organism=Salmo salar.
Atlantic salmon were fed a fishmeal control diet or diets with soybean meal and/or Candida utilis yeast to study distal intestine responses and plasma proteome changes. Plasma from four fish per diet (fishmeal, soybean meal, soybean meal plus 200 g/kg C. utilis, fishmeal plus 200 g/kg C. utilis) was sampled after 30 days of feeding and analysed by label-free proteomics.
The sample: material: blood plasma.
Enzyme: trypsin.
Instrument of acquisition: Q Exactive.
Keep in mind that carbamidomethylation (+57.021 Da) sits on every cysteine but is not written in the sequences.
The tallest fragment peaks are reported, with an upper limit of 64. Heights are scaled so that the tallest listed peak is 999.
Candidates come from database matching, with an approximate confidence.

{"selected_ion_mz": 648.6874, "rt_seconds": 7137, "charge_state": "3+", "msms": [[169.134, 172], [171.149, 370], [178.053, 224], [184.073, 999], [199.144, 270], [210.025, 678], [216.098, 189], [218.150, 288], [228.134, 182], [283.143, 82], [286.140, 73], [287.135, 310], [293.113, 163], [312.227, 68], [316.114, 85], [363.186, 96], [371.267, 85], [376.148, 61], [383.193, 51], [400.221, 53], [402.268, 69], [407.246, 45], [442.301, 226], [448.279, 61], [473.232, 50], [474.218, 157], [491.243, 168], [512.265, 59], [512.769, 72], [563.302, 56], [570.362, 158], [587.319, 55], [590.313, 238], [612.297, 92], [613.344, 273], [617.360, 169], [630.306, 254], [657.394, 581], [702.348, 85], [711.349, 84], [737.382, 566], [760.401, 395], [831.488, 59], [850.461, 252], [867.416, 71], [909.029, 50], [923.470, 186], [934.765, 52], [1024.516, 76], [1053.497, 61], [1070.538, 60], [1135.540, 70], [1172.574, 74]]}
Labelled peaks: y3 (363.19) | y4 (491.24) | y5 (590.31) | y6 (737.38) | y7 (850.46) | y9 (1070.54) | b2 (199.14) | b3 (312.23) | y4-H2O (473.23) | y4-NH3 (474.22) | a2 (171.15) | internal QTG (287.14)
Proposed peptide: VVLVSFQTGYIFVQTDK
Estimated confidence: 99%
PTMs: none | Chemical formula: C92H142N20O26 | Cleavages seen: 8 of 16 | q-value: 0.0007 | Source protein: Complement C3 isoform X1 (LOC106564830, A0A1S3L7F1) | Protein positions: 122-138 | Species: Salmo salar | Precursor neutral mass: 1943.040 Da | Stretches of unproven order: V4-T8, G9-Y10, T15-K17